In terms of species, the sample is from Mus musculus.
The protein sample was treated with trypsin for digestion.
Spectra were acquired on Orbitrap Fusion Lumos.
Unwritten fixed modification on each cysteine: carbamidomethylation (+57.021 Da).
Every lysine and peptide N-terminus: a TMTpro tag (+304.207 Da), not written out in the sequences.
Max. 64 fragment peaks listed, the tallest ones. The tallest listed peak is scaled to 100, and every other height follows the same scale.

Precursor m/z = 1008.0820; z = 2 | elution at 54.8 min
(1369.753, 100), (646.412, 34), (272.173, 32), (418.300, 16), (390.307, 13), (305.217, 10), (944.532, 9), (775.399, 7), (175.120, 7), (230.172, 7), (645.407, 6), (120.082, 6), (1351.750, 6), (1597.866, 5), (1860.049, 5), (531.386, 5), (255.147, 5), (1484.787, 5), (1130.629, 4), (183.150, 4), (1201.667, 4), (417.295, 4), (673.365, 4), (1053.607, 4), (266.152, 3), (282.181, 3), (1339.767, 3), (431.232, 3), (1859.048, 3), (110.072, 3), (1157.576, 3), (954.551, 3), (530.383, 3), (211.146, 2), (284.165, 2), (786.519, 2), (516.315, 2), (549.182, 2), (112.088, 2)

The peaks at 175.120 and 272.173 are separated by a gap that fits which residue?
That is a gap of 97.053, so it matches proline (P) (residue mass 97.053).

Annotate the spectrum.
175.12: y(1)+, 272.17: y(2)+, 944.53: y(8)+, 1130.63: y(10)+, 1201.67: y(11)+, 1369.75: y(13)+, 1484.79: y(14)+, 1597.87: y(15)+, 418.30: b(1)+, 531.39: b(2)+, 646.41: b(3)+, 255.15: y(2)-NH3+, 1351.75: y(13)-H2O+, 954.55: b(7)-H2O+, 390.31: a(1)+, 266.15: int(SVP-H2O), 284.17: int(SVP), 431.23: int(PSVF), 673.37: int(PSVFIE), 112.09: imm. R-NH3, 120.08: imm. F, 305.22: cleaved tag

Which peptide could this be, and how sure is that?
{"ILDPAASVPSVFIEPR": "99%"}